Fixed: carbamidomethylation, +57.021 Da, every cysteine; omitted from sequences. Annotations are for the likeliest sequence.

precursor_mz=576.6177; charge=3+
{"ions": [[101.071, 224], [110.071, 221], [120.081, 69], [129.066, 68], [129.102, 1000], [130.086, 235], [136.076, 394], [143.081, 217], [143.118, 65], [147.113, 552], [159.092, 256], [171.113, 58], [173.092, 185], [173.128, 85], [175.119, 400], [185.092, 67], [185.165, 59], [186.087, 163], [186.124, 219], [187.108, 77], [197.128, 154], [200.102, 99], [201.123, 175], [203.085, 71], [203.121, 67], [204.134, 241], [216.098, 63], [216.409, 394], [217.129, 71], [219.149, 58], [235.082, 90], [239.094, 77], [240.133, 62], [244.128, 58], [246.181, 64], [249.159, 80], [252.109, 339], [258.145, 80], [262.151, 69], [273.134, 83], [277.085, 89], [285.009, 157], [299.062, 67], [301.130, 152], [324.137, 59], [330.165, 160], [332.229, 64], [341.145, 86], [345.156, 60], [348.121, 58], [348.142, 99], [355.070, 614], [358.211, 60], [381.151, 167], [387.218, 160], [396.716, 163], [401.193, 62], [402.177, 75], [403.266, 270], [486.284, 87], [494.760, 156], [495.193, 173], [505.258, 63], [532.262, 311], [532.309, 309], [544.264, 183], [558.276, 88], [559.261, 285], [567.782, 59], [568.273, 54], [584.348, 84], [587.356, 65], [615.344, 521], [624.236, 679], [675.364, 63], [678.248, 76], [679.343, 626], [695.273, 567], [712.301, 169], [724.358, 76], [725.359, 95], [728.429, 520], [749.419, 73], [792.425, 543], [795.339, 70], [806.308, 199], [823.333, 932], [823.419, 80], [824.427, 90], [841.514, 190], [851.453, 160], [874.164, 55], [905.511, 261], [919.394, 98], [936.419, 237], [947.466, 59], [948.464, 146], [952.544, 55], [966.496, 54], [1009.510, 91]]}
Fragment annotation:
y1-H2O 129.10
b7 823.33
b5 624.24
y6 679.34
b6 695.27
y1 147.11
y7 792.43
y6-CH4SO 615.34
y7-CH4SO 728.43
b2 252.11
y5 532.31
y4 403.27
y8 905.51
b8 936.42
y1-NH3 130.09
imm Q 101.07
imm H 110.07
b7-NH3 806.31
y8-CH4SO 841.51
b4 495.19
b3 381.15
y7 2+ 396.72
b6 2+ 348.14
b8-NH3 919.39
b2-NH3 235.08
y5-NH3 2+ 258.15
b4-H2O 2+ 239.09
b6-NH3 678.25
a7 795.34
y3 332.23
M(ox)EA internal 348.12
Candidates:
* NHENEAQIIM(ox)EAGKK - 98%
Formula: C71H118N22O26S | Monoisotopic mass: 1726.8308 Da | Precursor error: +0.3 ppm | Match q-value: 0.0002 | Neutral mass: 1726.831 Da | Stretches of unproven order: N1-H2, G13-K14

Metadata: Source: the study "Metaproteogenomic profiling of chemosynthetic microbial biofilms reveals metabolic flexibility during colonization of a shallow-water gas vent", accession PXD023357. Enzyme used for proteolysis: trypsin.